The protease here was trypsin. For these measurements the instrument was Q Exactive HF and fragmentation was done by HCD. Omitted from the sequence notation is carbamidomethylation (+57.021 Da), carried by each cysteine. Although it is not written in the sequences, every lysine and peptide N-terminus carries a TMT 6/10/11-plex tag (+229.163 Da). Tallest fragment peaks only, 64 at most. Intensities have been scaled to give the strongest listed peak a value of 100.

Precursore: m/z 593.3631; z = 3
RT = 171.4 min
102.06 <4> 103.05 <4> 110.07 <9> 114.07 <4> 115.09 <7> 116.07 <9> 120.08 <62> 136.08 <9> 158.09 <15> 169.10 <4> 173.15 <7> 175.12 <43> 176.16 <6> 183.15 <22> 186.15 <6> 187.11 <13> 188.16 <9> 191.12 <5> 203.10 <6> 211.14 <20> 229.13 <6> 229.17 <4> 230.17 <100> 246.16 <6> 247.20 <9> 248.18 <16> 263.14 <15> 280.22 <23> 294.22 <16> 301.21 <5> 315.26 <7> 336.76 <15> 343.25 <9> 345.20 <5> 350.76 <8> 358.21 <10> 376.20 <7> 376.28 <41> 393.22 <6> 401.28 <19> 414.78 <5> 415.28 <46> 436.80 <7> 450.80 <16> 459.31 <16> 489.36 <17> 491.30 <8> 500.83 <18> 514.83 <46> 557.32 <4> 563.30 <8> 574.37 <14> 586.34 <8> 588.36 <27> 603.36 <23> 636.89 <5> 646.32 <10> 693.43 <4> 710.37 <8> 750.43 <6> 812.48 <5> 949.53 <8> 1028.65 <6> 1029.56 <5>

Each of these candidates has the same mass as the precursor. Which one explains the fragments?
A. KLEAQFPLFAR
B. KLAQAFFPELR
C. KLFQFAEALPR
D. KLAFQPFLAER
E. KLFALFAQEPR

Answer A: KLEAQFPLFAR.

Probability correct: 0.99
Assigned peaks: 175.12 y1 | 246.16 y2 | 393.22 y3 | 603.36 y5 | 750.43 y6 | 949.53 y8 | 294.22 b1++ | 350.76 b2++ | 415.28 b3++ | 450.80 b4++ | 1028.65 b5 | 514.83 b5++ | 588.36 b6++ | 636.89 b7++ | 693.43 b8++ | 158.09 y1-NH3 | 229.13 y2-NH3 | 376.20 y3-NH3 | 586.34 y5-NH3 | 358.21 int. FPL | 102.06 E immonium | 120.08 F immonium | 230.17 intact tag